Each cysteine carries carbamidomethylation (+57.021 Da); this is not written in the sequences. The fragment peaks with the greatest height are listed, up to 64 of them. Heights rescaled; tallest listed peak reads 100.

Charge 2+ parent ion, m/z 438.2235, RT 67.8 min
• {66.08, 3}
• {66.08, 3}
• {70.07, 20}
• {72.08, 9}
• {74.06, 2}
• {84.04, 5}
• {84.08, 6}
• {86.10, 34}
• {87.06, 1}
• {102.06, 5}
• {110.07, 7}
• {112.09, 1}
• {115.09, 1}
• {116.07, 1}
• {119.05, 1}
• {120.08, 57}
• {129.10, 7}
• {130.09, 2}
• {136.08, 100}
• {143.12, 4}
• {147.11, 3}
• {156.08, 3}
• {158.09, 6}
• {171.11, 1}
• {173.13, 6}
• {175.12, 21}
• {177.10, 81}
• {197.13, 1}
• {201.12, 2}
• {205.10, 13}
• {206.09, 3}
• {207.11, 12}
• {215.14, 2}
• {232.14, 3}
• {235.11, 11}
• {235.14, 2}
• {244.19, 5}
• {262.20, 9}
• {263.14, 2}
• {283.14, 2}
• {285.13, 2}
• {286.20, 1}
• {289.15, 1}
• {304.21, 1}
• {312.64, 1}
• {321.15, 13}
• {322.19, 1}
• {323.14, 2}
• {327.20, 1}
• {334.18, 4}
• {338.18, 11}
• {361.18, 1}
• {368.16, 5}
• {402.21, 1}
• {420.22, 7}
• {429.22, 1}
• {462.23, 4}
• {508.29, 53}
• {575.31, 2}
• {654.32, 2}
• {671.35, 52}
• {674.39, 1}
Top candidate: GFYAVYR
P(correct): 90%
Runners-up: none close
Modifications: none
Chemical formula: C43H58N10O10
Calculated monoisotopic mass: 874.4337 Da
Backbone bonds with an ion: 4 of 6
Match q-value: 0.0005
Source protein: DnaJ homolog subfamily C member 21 (Dnajc21, E9Q8D0)
Position in protein: 106-112
Species: Mus musculus
Observed mass: 874.432 Da
Order taken from the database: G1-F2, A4-V5
Fragment assignments: 72.08 V immonium, 112.09 R-NH3 immonium, 120.08 F immonium, 136.08 Y immonium, 143.12 internal AV-CO, 158.09 y1-NH3, 171.11 internal AV, 175.12 y1, 177.10 a2, 205.10 b2, 207.11 internal YA-CO, 235.11 internal YA, 235.14 internal VY-CO, 263.14 internal VY, 321.15 y2-NH3, 334.18 internal YAV, 338.18 y2, 368.16 b3, 420.22 y3-NH3, 429.22 precursor-H2O^2, 508.29 y4, 654.32 y5-NH3, 671.35 y5

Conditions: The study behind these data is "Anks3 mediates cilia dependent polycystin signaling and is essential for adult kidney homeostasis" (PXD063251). Origin (species): Mus musculus. The sample: strain: Pkd1 flox/flox; Pax8rtTA; TetOCre; material: primary kidney cell culture; extract: anti-Anks3 immunoprecipitate, 75 kDa gel band. Proteolysis: trypsin. Measurements were performed with Q Exactive Plus as the instrument.